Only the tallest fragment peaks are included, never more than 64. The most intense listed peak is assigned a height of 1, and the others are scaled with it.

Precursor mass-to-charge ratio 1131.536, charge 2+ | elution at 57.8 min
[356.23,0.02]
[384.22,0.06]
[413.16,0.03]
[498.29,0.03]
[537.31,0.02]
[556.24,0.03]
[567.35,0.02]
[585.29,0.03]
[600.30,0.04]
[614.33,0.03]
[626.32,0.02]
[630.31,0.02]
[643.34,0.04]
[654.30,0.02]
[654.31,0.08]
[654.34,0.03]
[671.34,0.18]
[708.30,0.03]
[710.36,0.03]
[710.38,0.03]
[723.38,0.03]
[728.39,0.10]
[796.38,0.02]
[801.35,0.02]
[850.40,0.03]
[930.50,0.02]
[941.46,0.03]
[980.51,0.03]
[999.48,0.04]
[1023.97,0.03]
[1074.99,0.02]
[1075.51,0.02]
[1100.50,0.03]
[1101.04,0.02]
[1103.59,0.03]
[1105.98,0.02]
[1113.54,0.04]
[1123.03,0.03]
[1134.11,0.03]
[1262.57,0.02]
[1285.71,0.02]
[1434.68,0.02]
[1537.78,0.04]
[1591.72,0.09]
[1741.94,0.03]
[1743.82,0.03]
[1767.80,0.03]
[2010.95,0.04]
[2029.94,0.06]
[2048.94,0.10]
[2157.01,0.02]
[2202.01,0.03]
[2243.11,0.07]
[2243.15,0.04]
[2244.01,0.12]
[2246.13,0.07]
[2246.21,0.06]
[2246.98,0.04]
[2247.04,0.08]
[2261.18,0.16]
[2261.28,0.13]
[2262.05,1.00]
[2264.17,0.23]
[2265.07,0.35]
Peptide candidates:
1. NVGITDAPMTDYNFWNIYK, strong, 90%
Modified residues: none
Elemental formula: C104H148N24O31S
Share of listed intensity explained: 40%
Identified fragments:
537.31 → y4
723.38 → y5
1262.57 → y9
1591.72 → y12
796.38 → y12^2
2048.94 → y17
384.22 → b4
600.30 → b6
671.34 → b7
654.31 → b7-NH3
1123.03 → precursor-NH3^2
2262.05 → precursor

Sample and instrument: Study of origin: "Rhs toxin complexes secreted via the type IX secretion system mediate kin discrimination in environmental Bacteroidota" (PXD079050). The sample was taken from Chryseobacterium nematophagum. Sample details: material: culture supernatant (secreted proteins); time: overnight culture; extract: TCA precipitation. The enzyme used for digestion was trypsin. The mass spectrometer used for acquisition was timsTOF HT.